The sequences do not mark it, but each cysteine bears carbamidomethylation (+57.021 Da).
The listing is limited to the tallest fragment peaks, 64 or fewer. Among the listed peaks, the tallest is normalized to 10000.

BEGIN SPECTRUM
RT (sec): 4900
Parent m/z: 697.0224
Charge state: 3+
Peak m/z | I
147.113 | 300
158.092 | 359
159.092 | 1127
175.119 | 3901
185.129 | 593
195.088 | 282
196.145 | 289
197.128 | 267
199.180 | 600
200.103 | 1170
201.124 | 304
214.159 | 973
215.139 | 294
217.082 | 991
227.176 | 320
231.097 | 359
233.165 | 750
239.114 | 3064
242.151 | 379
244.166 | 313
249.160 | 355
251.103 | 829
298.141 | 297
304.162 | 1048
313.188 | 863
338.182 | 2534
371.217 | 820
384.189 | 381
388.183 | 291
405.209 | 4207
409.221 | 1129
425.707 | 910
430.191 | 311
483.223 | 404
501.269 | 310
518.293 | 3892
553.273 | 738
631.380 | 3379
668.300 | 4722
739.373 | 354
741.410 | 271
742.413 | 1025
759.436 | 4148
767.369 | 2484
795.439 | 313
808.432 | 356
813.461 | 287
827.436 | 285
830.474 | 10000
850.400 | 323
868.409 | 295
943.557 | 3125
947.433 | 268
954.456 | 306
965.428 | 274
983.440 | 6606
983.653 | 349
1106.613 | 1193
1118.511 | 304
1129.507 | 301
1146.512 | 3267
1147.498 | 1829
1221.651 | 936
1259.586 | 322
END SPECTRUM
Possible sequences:
1) THVAGSDVTDYLAQLLTER 99%
Modified residues: none
Matched intensity: 88%
Bonds covered: 16 of 18
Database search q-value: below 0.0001
Measured neutral mass: 2088.045 Da
Residues the ladder does not order: T1-H2, G5-S6
Fragment ions: y1-NH3 at 158.09, y1 at 175.12, int(LA) at 185.13, int(LT-H2O) at 197.13, int(LL-CO) at 199.18, int(AQ) at 200.10, int(VT) at 201.12, int(LT) at 215.14, int(TD) at 217.08, int(LL) at 227.18, int(TE) at 231.10, b2 at 239.11, int(QL) at 242.15, y2 at 304.16, int(LAQ) at 313.19, b3 at 338.18, y6-H2O²⁺ at 371.22, b8²⁺ at 384.19, y3-NH3 at 388.18, y3 at 405.21, b4 at 409.22, b9-H2O²⁺ at 425.71, b10-H2O²⁺ at 483.22, y4-NH3 at 501.27, y4 at 518.29, b6 at 553.27, y5 at 631.38, b7 at 668.30, a8 at 739.37, y6-NH3 at 742.41, y6 at 759.44, b8 at 767.37, y7 at 830.47, b9-H2O at 850.40, b9 at 868.41, y8 at 943.56, b10-H2O at 965.43, b10 at 983.44, y9 at 1106.61, a11 at 1118.51, b11 at 1146.51, y10 at 1221.65, b12 at 1259.59

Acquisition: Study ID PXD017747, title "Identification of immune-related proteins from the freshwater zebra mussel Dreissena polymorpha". Sample species: Dreissena polymorpha. The peptides result from digestion with trypsin. The mass spectrometer was Q Exactive HF.